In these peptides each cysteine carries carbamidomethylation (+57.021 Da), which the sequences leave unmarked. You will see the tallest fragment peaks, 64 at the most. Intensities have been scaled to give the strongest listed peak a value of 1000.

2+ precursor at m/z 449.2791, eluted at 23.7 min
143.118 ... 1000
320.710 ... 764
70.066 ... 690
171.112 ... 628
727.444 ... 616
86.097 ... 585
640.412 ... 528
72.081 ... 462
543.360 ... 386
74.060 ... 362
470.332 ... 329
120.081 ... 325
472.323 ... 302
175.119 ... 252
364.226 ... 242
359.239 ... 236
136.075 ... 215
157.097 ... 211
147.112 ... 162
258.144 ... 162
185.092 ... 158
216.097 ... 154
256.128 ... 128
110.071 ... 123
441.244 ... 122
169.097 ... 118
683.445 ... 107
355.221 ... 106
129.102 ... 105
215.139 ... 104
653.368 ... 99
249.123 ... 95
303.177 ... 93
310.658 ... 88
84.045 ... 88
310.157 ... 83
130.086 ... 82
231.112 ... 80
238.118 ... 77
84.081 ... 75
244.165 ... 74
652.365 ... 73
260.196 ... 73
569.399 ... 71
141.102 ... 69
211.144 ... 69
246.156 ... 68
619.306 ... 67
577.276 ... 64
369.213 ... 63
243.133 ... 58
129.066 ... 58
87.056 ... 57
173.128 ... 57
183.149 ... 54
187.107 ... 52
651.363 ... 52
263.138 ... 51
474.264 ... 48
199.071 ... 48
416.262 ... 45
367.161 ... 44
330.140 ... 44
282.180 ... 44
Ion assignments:
* 175.12 = y1 +R
* 246.16 = y2 +A
* 359.24 = y3 +I
* 472.32 = y4 +L
* 543.36 = y5 +A
* 640.41 = y6 +P
* 320.71 = y6++
* 727.44 = y7 +S
* 364.23 = y7++
* 171.11 = b2 +AV
* 258.14 = b3 +S
* 355.22 = y7-H2O++
* 143.12 = a2
* 141.10 = int PA-CO
* 157.10 = int SP-CO
* 169.10 = int PA
* 185.09 = int SP
* 187.11 = int VS
* 238.12 = int SPA-H2O
* 256.13 = int SPA
* 282.18 = int PAL
* 369.21 = int SPAL
* 70.07 = imm. P
* 72.08 = imm. V
* 86.10 = imm. L/I
Putative peptide: AVSPALIAR 0.99
Intensity explained: 67%
Cleavages seen: 7 of 8
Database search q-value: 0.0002
From protein: Cullin-associated NEDD8-dissociated protein 1 (NEZAVI_LOCUS14288, A0A9P0MXR8)
Protein's organism: Nezara viridula

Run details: Material from Nezara viridula was analysed. Sample details: material: salivary glands; sex and stage: mature female; extract: soluble protein extract, trypsin digest. The digest was prepared with trypsin. Acquisition instrument: Q Exactive Plus.